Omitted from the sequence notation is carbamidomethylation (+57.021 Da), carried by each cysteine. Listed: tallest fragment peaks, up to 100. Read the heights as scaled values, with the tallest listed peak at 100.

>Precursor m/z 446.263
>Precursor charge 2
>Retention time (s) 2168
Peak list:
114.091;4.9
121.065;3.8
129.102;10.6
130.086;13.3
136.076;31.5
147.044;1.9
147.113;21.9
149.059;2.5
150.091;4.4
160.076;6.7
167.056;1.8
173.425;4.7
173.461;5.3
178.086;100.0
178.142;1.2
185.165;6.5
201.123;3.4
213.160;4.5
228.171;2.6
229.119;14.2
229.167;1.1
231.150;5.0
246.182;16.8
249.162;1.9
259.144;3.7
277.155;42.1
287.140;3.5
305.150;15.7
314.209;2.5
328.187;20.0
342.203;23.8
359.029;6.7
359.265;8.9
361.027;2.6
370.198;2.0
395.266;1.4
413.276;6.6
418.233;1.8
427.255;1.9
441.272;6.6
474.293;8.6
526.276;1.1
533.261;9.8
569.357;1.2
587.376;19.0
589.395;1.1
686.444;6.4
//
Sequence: [Acetyl]-YVLDLVK
Confidence: 0.85
Mods: acetylation on the N-terminus
Theoretical neutral mass: 890.5113 Da
Bonds covered: 6 of 6
Organism: Fusobacterium nucleatum
Neutral mass: 890.511 Da
Annotated peaks: y1 at 147.113, y2 at 246.182, y3 at 359.265, y4 at 474.293, y5 at 587.376, y6 at 686.444, b2 at 305.150, b3 at 418.233, b4 at 533.261, y1-H2O at 129.102, y1-NH3 at 130.086, y2-H2O at 228.171, b2-H2O at 287.140, a1 at 178.086, a2 at 277.155, internal-VL-CO at 185.165, internal-LD-CO at 201.123, internal-VL at 213.160, internal-LD at 229.119, internal-VLD at 328.187, internal-LDL at 342.203, internal-VLDL at 441.272, imm. Y at 136.076

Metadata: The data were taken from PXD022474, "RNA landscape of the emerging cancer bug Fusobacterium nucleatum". The analysed material came from Fusobacterium nucleatum subsp. nucleatum ATCC 23726. The study maps the RNA landscape of Fusobacterium nucleatum and tests the regulatory sRNA FoxI by proteomics. Total protein or outer membrane fractions were analysed from bacteria carrying an empty vector, a FoxI overexpression plasmid, or a plasmid expressing the mutant FoxI-3C, with a gel region of interest analysed. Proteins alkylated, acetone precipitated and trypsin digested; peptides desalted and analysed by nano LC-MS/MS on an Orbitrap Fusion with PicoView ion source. Proteins were cut into peptides with trypsin. Peptides were fragmented with HCD and the spectra were recorded on Orbitrap Fusion.